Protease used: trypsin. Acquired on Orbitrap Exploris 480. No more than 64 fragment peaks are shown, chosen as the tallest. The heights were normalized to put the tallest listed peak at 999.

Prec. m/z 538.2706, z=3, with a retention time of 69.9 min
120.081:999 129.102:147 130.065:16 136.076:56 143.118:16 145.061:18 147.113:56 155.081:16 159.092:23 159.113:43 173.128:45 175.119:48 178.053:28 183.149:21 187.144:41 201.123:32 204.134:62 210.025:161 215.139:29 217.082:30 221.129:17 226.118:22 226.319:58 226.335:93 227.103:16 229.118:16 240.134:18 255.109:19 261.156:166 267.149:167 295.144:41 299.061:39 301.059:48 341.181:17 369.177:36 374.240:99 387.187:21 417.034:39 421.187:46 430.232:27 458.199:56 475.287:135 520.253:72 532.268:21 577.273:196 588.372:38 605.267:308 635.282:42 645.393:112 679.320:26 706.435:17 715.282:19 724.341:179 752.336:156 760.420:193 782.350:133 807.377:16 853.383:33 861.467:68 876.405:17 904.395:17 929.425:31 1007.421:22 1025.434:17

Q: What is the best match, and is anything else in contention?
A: {"DREGFFTN[Deamidated]GLTLGGK": 0.99}

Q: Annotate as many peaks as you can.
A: 120.081 F immonium, 605.267 b5+, 577.273 a5+, 760.420 y8+, 724.341 a6+, 267.149 int(FF-CO), 261.156 y3+, 752.336 b6+, 129.102 y1-H2O+, 475.287 y5+, 645.393 y7+, 374.240 y4+, 861.467 y9+, 204.134 y2+, 458.199 b4+, 147.113 y1+, 187.144 int(LT-CO), 295.144 int(FF), 588.372 y6+, 853.383 b7+, 217.082 int(TN[Deamidated]), 215.139 int(LT), 1007.421 b9-H2O+, 387.187 int(TN[Deamidated]GL), 532.268 parent-H2O+++, 255.109 b2-NH3+, 1025.434 b9+

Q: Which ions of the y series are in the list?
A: y1, y2, y3, y4, y5, y6, y7, y8 and y9.

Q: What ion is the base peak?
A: The peak at m/z 120.081 comes from F immonium, that is, the immonium ion of phenylalanine.

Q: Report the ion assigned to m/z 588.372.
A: m/z 588.372 = y6+; the last 6 residues (LTLGGK), charge 1+.

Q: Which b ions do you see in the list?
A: b4, b5, b6, b7 and b9.